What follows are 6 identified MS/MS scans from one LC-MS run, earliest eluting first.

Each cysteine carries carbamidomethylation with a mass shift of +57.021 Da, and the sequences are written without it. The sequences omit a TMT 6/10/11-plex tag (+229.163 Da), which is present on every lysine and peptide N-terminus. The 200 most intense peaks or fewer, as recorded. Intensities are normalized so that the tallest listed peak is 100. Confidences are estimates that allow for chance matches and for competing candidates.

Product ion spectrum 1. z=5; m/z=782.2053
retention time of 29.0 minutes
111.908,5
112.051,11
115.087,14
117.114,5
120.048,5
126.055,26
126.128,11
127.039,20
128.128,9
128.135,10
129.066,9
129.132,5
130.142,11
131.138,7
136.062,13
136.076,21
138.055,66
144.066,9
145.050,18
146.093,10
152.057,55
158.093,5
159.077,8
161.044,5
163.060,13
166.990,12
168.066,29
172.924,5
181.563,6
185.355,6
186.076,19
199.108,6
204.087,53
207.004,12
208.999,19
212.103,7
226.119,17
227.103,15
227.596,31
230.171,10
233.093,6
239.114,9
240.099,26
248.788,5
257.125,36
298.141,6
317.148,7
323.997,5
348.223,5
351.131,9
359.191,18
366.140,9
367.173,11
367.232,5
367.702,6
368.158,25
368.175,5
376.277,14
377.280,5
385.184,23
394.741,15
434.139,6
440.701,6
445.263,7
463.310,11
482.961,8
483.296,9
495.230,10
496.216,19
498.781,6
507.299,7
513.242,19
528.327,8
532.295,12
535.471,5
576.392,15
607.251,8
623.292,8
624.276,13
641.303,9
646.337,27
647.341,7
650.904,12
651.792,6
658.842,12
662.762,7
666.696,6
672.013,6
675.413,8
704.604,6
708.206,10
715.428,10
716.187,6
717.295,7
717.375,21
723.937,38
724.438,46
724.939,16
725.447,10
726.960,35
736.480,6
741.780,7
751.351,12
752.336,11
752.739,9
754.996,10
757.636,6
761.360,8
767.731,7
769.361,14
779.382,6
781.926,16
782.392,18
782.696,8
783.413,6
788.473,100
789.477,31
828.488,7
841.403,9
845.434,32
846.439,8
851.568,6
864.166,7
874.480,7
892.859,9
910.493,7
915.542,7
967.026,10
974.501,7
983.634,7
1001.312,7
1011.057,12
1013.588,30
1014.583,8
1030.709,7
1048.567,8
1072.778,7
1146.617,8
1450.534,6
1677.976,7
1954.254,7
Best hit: GSASNAQQQQQQQQQQQQQQQQQPQPDLSK - 90%
Calculated monoisotopic mass: 3905.9370 Da; From protein: Glucocorticoid receptor (Nr3c1, P06537)
Assigned peaks: 376.277 y1 +K; 463.310 y2 +S; 576.392 y3 +L; 788.473 y5 +PD; 394.741 y5²⁺; 1013.588 y7 +PQ; 507.299 y7²⁺; 445.263 b3 +GSA; 532.295 b4 +S; 646.337 b5 +N; 717.375 b6 +A; 845.434 b7 +Q; 498.781 y7-NH3²⁺; 230.171 cleaved tag; 126.128 reporter; 128.128 reporter; 128.135 reporter; 129.132 reporter; 130.142 reporter; 131.138 reporter; 377.280 y1 13C; 647.341 b5 13C; 789.477 y5 13C; 846.439 b7 13C; 1014.583 y7 13C

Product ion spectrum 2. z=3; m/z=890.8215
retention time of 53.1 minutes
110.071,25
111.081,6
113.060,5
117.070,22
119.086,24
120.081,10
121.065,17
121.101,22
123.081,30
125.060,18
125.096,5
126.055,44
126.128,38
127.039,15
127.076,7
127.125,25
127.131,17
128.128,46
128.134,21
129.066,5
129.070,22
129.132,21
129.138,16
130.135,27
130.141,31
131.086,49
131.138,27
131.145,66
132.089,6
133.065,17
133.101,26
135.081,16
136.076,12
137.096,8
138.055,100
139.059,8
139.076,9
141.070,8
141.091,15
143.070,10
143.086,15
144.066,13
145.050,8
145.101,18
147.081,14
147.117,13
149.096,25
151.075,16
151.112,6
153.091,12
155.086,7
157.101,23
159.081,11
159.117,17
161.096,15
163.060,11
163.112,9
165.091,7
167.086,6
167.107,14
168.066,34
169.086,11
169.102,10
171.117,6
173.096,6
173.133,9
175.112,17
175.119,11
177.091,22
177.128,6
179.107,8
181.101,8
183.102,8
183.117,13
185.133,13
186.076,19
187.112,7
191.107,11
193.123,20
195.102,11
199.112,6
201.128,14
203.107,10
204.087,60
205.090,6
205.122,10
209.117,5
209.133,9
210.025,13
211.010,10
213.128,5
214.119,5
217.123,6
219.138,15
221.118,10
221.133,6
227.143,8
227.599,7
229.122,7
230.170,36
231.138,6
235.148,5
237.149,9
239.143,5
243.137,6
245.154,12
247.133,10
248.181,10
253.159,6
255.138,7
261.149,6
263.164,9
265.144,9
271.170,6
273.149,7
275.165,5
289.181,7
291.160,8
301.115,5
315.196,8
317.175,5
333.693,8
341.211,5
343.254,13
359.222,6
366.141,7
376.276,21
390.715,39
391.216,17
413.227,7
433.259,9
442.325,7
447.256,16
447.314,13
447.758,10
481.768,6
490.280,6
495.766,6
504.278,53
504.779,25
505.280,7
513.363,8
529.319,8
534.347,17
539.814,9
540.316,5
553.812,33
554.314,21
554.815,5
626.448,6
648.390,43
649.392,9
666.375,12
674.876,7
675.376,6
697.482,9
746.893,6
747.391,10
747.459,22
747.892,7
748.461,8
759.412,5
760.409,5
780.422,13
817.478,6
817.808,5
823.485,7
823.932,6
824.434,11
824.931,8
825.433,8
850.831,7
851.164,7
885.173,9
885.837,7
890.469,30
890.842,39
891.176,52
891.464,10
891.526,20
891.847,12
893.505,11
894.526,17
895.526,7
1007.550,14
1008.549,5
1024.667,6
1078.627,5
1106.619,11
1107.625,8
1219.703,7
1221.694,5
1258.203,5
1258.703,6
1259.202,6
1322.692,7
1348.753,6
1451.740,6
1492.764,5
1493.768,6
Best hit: LGEHNINVLEGNEQFVNSAK - 99%
Calculated monoisotopic mass: 2669.4179 Da
Assigned peaks: 376.276 y1 +K; 447.314 y2 +A; 534.347 y3 +S; 648.390 y4 +N; 747.459 y5 +V; 894.526 y6 +F; 1322.692 y10; 1451.740 y11 +E; 343.254 b1 +L; 529.319 b3 +GE; 666.375 b4 +H; 333.693 b4²⁺; 780.422 b5 +N; 390.715 b5²⁺; 893.505 b6 +I; 447.256 b6²⁺; 1007.550 b7 +N; 504.278 b7²⁺; 1106.619 b8 +V; 553.812 b8²⁺; 1219.703 b9 +L; 1348.753 b10 +E; 674.876 b10²⁺; 760.409 b12²⁺ +GN; 823.932 y13-NH3²⁺; 495.766 b7-NH3²⁺; 1078.627 a8; 301.115 EGN internal; 110.071 immonium H; 120.081 immonium F; 230.170 cleaved tag; 126.128 reporter; 127.125 reporter; 127.131 reporter; 128.128 reporter; 128.134 reporter; 129.132 reporter; 129.138 reporter; 130.135 reporter; 130.141 reporter; 131.138 reporter; 131.145 reporter; 391.216 b5²⁺ 13C; 447.758 b6²⁺ 13C; 504.779 b7²⁺ 13C; 505.280 b7²⁺ 13C2; 554.314 b8²⁺ 13C; 554.815 b8²⁺ 13C2; 649.392 y4 13C; 675.376 b10²⁺ 13C; 748.461 y5 13C; 824.434 y13-NH3²⁺ 13C; 824.931 y13-NH3²⁺ 13C2; 825.433 y13-NH3²⁺ 13C3; 895.526 y6 13C; 1008.549 b7 13C; 1107.625 b8 13C

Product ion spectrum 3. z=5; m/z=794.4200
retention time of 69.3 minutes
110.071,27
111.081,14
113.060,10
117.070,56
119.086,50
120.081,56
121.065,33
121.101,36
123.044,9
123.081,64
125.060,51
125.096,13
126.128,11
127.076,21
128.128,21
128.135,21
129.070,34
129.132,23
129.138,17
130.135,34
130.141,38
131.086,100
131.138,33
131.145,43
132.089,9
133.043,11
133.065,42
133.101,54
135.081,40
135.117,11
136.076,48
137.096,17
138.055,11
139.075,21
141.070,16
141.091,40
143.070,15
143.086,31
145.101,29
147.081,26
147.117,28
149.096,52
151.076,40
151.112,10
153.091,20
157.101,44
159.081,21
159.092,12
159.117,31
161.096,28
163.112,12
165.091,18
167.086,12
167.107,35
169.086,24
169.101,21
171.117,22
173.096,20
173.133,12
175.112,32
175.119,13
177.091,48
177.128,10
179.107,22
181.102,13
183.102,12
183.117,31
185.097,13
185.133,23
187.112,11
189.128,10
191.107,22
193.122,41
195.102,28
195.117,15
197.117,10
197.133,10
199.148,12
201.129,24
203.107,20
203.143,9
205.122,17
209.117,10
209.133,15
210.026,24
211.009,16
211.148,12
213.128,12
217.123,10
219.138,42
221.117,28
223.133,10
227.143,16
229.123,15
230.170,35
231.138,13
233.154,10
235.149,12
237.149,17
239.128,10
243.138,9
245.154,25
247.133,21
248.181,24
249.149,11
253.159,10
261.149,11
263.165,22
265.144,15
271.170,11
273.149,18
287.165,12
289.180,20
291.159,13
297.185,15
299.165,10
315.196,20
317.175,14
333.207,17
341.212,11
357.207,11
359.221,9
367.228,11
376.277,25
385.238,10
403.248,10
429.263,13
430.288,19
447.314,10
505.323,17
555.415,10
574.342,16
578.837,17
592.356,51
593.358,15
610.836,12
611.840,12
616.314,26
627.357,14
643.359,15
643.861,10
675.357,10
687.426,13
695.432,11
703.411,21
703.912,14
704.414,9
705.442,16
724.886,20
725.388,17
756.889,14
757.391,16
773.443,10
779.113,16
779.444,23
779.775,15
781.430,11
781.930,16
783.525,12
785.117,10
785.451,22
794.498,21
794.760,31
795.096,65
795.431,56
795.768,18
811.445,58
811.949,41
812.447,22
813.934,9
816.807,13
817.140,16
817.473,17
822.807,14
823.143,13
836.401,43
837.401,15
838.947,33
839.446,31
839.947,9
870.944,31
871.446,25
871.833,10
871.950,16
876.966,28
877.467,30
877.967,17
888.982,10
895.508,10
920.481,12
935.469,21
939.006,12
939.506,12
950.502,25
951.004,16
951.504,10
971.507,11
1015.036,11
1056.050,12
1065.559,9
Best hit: AAEDYGVIKTDMFQTVDLYEGKDM[Oxidation]AAVQR - 90%
Calculated monoisotopic mass: 3967.0316 Da; From protein: Transgelin (Tagln, P37804)
Assigned peaks: 175.119 y1 +R; 237.149 y4²⁺ +AVQ; 610.836 y9²⁺; 675.357 y10²⁺ +E; 756.889 y11²⁺ +Y; 870.944 y13²⁺ +DL; 920.481 y14²⁺ +V; 616.314 b4; 836.401 b6 +YG; 935.469 b7 +V; 703.411 b9²⁺ +IK; 811.445 b11²⁺ +TD; 876.966 b12²⁺ +M; 950.502 b13²⁺ +F; 627.357 y6-CH4SO; 578.837 y9-CH4SO²⁺; 643.359 y10-CH4SO²⁺; 724.886 y11-CH4SO²⁺; 838.947 y13-CH4SO²⁺; 1056.050 b15-H2O²⁺; 120.081 immonium F; 136.076 immonium Y; 230.170 cleaved tag; 126.128 reporter; 128.128 reporter; 128.135 reporter; 129.132 reporter; 129.138 reporter; 130.135 reporter; 130.141 reporter; 131.138 reporter; 131.145 reporter; 643.861 y10-CH4SO²⁺ 13C; 703.912 b9²⁺ 13C; 704.414 b9²⁺ 13C2; 725.388 y11-CH4SO²⁺ 13C; 757.391 y11²⁺ 13C; 811.949 b11²⁺ 13C; 812.447 b11²⁺ 13C2; 837.401 b6 13C; 839.446 y13-CH4SO²⁺ 13C; 839.947 y13-CH4SO²⁺ 13C2; 871.446 y13²⁺ 13C; 871.950 y13²⁺ 13C2; 877.467 b12²⁺ 13C; 877.967 b12²⁺ 13C2; 951.004 b13²⁺ 13C; 951.504 b13²⁺ 13C2

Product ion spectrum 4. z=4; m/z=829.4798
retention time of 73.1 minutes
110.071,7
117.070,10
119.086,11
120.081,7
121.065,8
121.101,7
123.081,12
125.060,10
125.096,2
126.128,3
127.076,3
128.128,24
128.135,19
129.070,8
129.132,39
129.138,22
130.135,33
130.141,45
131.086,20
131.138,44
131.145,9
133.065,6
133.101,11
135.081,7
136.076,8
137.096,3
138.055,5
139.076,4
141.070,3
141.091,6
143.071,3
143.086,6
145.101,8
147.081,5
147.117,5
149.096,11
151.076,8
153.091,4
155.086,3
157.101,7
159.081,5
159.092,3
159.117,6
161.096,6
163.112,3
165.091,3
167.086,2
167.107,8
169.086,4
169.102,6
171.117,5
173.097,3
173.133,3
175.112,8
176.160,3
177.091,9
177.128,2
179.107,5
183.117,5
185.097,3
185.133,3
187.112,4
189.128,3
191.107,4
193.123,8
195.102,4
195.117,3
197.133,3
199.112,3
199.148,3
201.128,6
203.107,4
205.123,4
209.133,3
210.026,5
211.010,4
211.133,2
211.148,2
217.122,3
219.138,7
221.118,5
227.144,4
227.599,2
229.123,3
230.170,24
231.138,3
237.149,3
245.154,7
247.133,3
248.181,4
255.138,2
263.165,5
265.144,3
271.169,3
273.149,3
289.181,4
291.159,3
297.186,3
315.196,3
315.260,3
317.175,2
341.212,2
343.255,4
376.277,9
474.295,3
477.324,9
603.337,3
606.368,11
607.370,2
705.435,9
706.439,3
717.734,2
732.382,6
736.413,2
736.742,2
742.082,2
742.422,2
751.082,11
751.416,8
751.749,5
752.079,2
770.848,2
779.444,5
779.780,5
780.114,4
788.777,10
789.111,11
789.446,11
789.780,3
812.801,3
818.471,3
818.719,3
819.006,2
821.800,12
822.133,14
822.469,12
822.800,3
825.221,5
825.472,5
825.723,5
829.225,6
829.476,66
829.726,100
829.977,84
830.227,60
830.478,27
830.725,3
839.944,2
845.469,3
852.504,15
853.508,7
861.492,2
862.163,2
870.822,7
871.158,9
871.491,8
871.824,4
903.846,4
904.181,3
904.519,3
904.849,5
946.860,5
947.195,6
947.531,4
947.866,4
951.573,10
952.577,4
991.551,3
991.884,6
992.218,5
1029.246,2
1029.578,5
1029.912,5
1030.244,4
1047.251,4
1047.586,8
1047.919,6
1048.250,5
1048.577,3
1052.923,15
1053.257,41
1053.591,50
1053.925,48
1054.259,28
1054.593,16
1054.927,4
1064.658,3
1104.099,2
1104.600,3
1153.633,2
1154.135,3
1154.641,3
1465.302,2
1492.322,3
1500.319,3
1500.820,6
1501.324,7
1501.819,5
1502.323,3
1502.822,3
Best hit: LMEEIMSEKENKTIVFVETK - 99%
Calculated monoisotopic mass: 3313.8689 Da; From protein: Probable ATP-dependent RNA helicase DDX5 (Ddx5, Q61656)
Assigned peaks: 376.277 y1 +K; 477.324 y2 +T; 606.368 y3 +E; 705.435 y4 +V; 852.504 y5 +F; 951.573 y6 +V; 1064.658 y7 +I; 819.006 y10²⁺ +NKT; 991.551 y19³⁺; 343.255 b1 +L; 474.295 b2 +M; 603.337 b3 +E; 732.382 b4 +E; 845.469 b5 +I; 839.944 b10²⁺; 751.082 b13³⁺ +NKT; 788.777 b14³⁺ +I; 821.800 b15³⁺ +V; 870.822 b16³⁺ +F; 903.846 b17³⁺ +V; 946.860 b18³⁺ +E; 315.260 a1; 825.221 p-NH3⁴⁺; 829.476 p⁴⁺; 120.081 immonium F; 230.170 cleaved tag; 126.128 reporter; 128.128 reporter; 128.135 reporter; 129.132 reporter; 129.138 reporter; 130.135 reporter; 130.141 reporter; 131.138 reporter; 131.145 reporter; 607.370 y3 13C; 706.439 y4 13C; 751.416 b13³⁺ 13C; 751.749 b13³⁺ 13C2; 752.079 b13³⁺ 13C3; 789.111 b14³⁺ 13C; 789.446 b14³⁺ 13C2; 789.780 b14³⁺ 13C3; 822.133 b15³⁺ 13C; 822.469 b15³⁺ 13C2; 822.800 b15³⁺ 13C3; 825.472 p-NH3⁴⁺ 13C; 825.723 p-NH3⁴⁺ 13C2; 829.726 p⁴⁺ 13C; 829.977 p⁴⁺ 13C2; 830.227 p⁴⁺ 13C3; 853.508 y5 13C; 871.158 b16³⁺ 13C; 871.491 b16³⁺ 13C2; 871.824 b16³⁺ 13C3; 904.181 b17³⁺ 13C; 904.519 b17³⁺ 13C2; 904.849 b17³⁺ 13C3; 947.195 b18³⁺ 13C; 947.531 b18³⁺ 13C2; 947.866 b18³⁺ 13C3; 952.577 y6 13C; 991.884 y19³⁺ 13C; 992.218 y19³⁺ 13C2

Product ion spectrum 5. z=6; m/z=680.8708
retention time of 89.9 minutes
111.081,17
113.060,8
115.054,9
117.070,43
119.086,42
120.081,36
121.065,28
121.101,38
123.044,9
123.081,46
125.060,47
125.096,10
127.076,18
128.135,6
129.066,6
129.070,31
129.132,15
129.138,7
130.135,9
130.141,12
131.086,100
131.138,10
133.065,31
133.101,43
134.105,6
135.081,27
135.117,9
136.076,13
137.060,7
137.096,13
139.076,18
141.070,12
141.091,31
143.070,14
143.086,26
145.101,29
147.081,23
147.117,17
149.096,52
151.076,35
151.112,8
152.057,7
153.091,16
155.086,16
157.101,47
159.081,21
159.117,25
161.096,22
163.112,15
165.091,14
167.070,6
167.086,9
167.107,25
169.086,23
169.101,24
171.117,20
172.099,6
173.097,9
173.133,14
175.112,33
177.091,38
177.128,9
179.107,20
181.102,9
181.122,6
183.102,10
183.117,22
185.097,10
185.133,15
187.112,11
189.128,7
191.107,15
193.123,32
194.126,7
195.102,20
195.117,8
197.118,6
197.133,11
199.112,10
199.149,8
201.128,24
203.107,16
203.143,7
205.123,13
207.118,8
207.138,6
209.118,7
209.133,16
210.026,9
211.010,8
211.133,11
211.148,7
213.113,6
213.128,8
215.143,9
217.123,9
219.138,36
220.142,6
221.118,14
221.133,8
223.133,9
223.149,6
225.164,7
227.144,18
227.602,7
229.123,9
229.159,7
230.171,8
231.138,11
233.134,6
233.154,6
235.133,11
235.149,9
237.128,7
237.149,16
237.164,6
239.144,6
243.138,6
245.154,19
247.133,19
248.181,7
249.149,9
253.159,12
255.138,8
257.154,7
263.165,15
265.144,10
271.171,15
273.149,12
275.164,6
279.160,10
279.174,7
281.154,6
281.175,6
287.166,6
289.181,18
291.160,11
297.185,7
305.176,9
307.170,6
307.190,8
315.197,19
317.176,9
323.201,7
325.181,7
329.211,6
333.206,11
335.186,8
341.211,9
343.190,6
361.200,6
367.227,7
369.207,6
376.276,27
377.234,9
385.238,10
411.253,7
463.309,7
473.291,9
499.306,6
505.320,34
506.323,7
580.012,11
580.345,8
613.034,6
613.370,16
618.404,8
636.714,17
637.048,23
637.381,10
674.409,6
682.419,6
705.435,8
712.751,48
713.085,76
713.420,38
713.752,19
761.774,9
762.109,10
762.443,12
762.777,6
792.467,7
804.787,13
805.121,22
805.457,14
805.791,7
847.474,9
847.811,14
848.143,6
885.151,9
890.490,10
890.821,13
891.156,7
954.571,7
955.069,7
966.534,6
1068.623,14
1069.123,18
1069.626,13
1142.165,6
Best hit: DIKEKLCYVALDFEQEMATAASSSSLEK - 90%
Calculated monoisotopic mass: 4079.1618 Da
Assigned peaks: 376.276 y1 +K; 505.320 y2 +E; 618.404 y3 +L; 705.435 y4 +S; 792.467 y5 +S; 966.534 y7 +SS; 580.012 b8³⁺; 613.034 b9³⁺ +V; 954.571 b10²⁺ +A; 636.714 b10³⁺; 674.409 b11³⁺ +L; 1068.623 b12²⁺ +D; 712.751 b12³⁺; 1142.165 b13²⁺ +F; 761.774 b13³⁺; 804.787 b14³⁺ +E; 847.474 b15³⁺ +Q; 890.490 b16³⁺ +E; 120.081 immonium F; 136.076 immonium Y; 230.171 cleaved tag; 128.135 reporter; 129.132 reporter; 129.138 reporter; 130.135 reporter; 130.141 reporter; 131.138 reporter; 506.323 y2 13C; 580.345 b8³⁺ 13C; 637.048 b10³⁺ 13C; 637.381 b10³⁺ 13C2; 713.085 b12³⁺ 13C; 713.420 b12³⁺ 13C2; 713.752 b12³⁺ 13C3; 762.109 b13³⁺ 13C; 762.443 b13³⁺ 13C2; 762.777 b13³⁺ 13C3; 805.121 b14³⁺ 13C; 805.457 b14³⁺ 13C2; 805.791 b14³⁺ 13C3; 847.811 b15³⁺ 13C; 848.143 b15³⁺ 13C2; 890.821 b16³⁺ 13C; 891.156 b16³⁺ 13C2; 955.069 b10²⁺ 13C; 1069.123 b12²⁺ 13C; 1069.626 b12²⁺ 13C2

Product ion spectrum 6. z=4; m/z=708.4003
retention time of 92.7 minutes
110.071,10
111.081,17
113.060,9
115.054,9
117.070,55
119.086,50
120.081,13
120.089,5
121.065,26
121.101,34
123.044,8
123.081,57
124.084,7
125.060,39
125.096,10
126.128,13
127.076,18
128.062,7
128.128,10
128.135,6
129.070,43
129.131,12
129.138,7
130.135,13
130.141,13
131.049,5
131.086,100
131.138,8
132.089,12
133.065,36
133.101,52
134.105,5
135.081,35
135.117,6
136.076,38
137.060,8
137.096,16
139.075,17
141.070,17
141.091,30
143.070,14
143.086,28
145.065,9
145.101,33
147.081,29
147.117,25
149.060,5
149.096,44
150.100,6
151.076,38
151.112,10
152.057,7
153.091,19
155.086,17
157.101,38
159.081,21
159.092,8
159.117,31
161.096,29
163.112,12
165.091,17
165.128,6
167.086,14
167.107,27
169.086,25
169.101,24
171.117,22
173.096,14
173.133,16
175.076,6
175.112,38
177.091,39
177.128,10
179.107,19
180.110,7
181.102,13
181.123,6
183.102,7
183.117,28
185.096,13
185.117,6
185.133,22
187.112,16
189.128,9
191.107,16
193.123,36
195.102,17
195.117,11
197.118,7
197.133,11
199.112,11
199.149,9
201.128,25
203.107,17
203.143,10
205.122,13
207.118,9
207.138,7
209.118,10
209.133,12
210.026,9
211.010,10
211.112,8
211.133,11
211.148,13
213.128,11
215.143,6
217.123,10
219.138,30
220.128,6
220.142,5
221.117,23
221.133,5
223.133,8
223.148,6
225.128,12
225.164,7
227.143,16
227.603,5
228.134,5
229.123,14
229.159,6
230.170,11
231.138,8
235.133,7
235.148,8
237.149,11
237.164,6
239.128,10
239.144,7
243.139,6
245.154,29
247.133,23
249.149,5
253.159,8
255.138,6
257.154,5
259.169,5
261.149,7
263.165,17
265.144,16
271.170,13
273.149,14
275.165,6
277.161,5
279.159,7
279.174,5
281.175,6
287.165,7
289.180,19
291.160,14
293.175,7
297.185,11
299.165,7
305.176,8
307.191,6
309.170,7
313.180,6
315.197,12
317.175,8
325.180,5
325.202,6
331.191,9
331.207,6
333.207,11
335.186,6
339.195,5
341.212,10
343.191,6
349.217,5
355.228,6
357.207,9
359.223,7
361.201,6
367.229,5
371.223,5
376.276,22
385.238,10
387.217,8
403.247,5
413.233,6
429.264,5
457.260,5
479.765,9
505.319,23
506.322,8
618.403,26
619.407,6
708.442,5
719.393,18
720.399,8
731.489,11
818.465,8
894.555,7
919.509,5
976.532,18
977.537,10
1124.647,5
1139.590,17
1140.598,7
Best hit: INFDVTGYIVGANIETYLLEK - 90%
Calculated monoisotopic mass: 2829.5570 Da
Assigned peaks: 376.276 y1 +K; 505.319 y2 +E; 618.403 y3 +L; 731.489 y4 +L; 894.555 y5 +Y; 1124.647 y7 +ET; 719.393 b4; 818.465 b5 +V; 919.509 b6 +T; 976.532 b7 +G; 1139.590 b8 +Y; 120.081 immonium F; 136.076 immonium Y; 230.170 cleaved tag; 126.128 reporter; 128.128 reporter; 128.135 reporter; 129.131 reporter; 129.138 reporter; 130.135 reporter; 130.141 reporter; 131.138 reporter; 506.322 y2 13C; 619.407 y3 13C; 720.399 b4 13C; 977.537 b7 13C; 1140.598 b8 13C

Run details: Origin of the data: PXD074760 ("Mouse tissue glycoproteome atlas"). This one is from Mus musculus. The sample: strain: C57BL/6N; material: small intestine; extract: glycopeptide enriched (ZIC-HILIC); sex: 5 male and 5 female mice plus pooled reference in one TMT set. The peptides result from digestion with trypsin. Instrument: Orbitrap Exploris 240; fragmentation: HCD.